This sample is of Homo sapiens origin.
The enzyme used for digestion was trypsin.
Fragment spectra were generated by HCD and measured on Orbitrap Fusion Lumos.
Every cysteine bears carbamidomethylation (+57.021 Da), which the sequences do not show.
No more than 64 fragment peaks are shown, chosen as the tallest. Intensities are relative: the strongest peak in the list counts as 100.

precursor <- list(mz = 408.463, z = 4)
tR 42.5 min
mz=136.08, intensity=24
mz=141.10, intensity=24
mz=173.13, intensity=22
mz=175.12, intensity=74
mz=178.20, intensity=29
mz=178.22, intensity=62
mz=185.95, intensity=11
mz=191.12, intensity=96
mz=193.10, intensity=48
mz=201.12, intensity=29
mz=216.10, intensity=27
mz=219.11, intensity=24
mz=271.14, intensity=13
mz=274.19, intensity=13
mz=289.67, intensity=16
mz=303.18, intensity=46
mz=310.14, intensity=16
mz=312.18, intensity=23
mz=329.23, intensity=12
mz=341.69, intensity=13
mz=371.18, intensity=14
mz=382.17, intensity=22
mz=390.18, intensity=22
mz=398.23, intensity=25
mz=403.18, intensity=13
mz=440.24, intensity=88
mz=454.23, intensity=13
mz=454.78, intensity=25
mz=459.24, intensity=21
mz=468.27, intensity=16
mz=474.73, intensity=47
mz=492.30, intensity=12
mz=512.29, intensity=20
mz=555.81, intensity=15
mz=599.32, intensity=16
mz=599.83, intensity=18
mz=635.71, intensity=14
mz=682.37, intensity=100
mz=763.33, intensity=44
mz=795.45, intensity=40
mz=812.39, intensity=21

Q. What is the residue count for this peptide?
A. Residue count: 13.

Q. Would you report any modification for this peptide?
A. Yep: a diglycine remnant of ubiquitin on K10.

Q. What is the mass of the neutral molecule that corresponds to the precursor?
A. It is 1629.823 Da, since (m/z − 1.00728) × 4 gives that value.

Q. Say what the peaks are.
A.
175.12 → y1
303.18 → y2
440.24 → y3
682.37 → y4
341.69 → y4²⁺
795.45 → y5
398.23 → y5²⁺
454.78 → y6²⁺
512.29 → y7²⁺
555.81 → y8²⁺
599.32 → y9²⁺
219.11 → b2
191.12 → a2
216.10 → int(SQ)
403.18 → int(SSDL)

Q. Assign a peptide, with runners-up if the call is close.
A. AFSQSSDLIK[+114.0429]HQR (confidence 0.99)

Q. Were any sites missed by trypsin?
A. None present.

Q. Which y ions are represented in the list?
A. y1, y2, y3, y4, y5, y6, y7, y8 and y9.

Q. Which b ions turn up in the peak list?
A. b2.

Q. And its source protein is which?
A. Zinc finger protein 768 (ZNF768, Q9H5H4), residues 297 to 309.